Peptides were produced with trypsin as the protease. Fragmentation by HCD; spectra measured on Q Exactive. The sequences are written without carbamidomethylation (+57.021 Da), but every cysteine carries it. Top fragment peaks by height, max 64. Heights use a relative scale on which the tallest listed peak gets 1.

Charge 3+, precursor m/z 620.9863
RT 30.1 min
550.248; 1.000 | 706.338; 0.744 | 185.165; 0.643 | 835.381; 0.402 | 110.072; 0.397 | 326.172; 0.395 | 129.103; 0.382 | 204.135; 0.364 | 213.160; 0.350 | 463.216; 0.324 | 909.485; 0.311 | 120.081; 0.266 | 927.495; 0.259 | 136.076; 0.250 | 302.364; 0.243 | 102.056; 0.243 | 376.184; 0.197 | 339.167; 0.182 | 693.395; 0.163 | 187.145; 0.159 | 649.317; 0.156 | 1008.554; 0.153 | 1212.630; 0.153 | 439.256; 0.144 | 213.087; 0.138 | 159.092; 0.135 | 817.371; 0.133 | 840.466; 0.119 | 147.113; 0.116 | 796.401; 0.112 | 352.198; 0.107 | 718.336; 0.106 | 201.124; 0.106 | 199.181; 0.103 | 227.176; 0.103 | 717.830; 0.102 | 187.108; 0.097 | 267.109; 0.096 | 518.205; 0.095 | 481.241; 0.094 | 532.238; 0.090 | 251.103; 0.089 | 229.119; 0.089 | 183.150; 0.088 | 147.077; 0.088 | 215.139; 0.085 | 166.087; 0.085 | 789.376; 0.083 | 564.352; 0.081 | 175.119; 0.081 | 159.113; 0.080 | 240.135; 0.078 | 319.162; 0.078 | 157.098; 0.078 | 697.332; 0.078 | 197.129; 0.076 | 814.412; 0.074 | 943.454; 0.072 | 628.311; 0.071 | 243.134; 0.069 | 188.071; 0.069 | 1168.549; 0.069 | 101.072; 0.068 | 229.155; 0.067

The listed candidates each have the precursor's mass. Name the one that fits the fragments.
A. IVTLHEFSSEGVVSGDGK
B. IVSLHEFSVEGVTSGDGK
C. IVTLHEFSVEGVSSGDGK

Choice C, IVTLHEFSVEGVSSGDGK.

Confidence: 99%
Explained peaks: 102.056 imm E | 110.072 imm H | 120.081 imm F | 129.103 y1-18 | 147.113 y1 | 157.098 internal GV | 185.165 a2 | 187.108 y2-17 | 187.145 internal TL-28 | 197.129 internal TL-18 | 201.124 internal VT | 204.135 y2 | 213.160 b2 | 215.139 internal TL | 229.119 internal VE | 267.109 internal HE | 319.162 y3 | 352.198 internal TLH | 376.184 y4 | 463.216 y5 | 481.241 internal TLHE | 532.238 y6-18 | 550.248 y6 | 564.352 b5 | 649.317 y7 | 693.395 b6 | 706.338 y8 | 717.830 y14^2 | 718.336 y14^2+i | 817.371 y9-18 | 835.381 y9 | 840.466 b7 | 909.485 b8-18 | 927.495 b8 | 1008.554 b9-18 | 1168.549 y12 | 1212.630 b11